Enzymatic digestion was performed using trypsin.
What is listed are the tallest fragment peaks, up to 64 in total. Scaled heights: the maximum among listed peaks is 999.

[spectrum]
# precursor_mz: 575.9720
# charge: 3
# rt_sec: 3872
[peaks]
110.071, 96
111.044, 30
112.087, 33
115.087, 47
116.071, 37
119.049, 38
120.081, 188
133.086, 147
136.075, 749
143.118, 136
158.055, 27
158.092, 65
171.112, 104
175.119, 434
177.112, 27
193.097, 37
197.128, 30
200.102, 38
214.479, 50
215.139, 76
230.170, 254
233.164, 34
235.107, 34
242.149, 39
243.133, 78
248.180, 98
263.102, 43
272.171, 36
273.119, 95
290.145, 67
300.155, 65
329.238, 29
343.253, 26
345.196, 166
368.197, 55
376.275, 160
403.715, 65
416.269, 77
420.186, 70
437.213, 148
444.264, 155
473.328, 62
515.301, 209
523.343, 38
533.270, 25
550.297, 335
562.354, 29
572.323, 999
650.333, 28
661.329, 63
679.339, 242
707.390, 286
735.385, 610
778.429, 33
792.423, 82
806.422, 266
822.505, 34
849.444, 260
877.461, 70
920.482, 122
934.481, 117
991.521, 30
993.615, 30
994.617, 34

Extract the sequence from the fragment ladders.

Precursor m/z = 575.9720, charge = 3+, neutral mass = 1724.894 Da.

y ladder (C-terminus first), start = water + proton (19.018):
y1 175.119: +156.101 = R
y2 290.145: +115.026 = D
y3 437.213: +147.068 = F
y4 550.297: +113.084 = L/I
y5 679.339: +129.042 = E
y6 792.423: +113.084 = L/I
y7 849.444: +57.021 = G
y8 920.482: +71.038 = A
y9 991.521: +71.039 = A
Delta (MH+ - last y): 734.38 = an unresolved gap

The b-ion series, read from the N-terminus, with a start of 1.007 (one proton):
b1 345.196: +344.189 = D with the terminal +229.16
b2 444.264: +99.068 = V
b3 515.301: +71.037 = A
b4 572.323: +57.022 = G
b5 735.385: +163.062 = Y
b6 806.422: +71.037 = A
b7 877.461: +71.039 = A
b8 934.481: +57.020 = G

Match: (tmt)-DVAGYAAGLELFDR, calculated mass 1724.894 Da. The mass differences alone cannot distinguish L from I.

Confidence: 0.99
Peak assignments: 112.087 = R-NH3 immonium; 120.081 = F immonium; 136.075 = Y immonium; 143.118 = internal-VA-CO; 158.092 = y1-NH3; 171.112 = internal-VA; 175.119 = y1; 200.102 = internal-AAG; 215.139 = internal-LE-CO; 230.170 = whole tag; 235.107 = internal-YA; 242.149 = internal-AGL; 243.133 = internal-LE; 263.102 = internal-FD; 273.119 = y2-NH3; 290.145 = y2; 300.155 = internal-GLE; 345.196 = b1; 416.269 = a2; 420.186 = y3-NH3; 437.213 = y3; 444.264 = b2; 515.301 = b3; 533.270 = y4-NH3; 550.297 = y4; 572.323 = b4; 661.329 = y5-H2O; 679.339 = y5; 707.390 = a5; 735.385 = b5; 778.429 = a6; 792.423 = y6; 806.422 = b6; 849.444 = y7; 877.461 = b7; 920.482 = y8; 934.481 = b8; 991.521 = y9